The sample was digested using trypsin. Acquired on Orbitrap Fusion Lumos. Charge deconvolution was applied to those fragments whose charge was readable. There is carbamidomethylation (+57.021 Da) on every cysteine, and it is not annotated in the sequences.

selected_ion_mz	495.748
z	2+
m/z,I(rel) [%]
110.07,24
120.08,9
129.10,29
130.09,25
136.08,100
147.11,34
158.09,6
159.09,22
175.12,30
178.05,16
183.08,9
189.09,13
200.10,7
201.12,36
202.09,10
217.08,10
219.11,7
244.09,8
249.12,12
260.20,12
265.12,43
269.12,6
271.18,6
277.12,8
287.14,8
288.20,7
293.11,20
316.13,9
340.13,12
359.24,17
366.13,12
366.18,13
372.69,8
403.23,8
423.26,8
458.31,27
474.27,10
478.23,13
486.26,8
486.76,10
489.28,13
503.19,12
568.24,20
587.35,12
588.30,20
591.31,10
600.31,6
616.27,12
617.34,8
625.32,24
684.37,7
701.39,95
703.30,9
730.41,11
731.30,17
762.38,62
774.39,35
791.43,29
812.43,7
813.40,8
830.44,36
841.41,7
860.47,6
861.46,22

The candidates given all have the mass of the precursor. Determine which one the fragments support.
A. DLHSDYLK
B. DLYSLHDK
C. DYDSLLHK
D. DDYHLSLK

Best fit: A

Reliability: 95%
Annotation:
m/z 136.08: Imm-Y
m/z 762.38: y6+
m/z 201.12: a2+
m/z 147.11: y1+
m/z 129.10: y1-H2O+
m/z 130.09: y1-NH3+
m/z 110.07: Imm-H
m/z 625.32: y5+
m/z 568.24: b5+
m/z 731.30: b6+
m/z 366.18: b3+
m/z 260.20: y2+
m/z 340.13: int. HSD
m/z 503.19: int. HSDY
m/z 366.13: int. SDY
m/z 703.30: a6+
m/z 372.69: y6-H2O++
m/z 423.26: y3+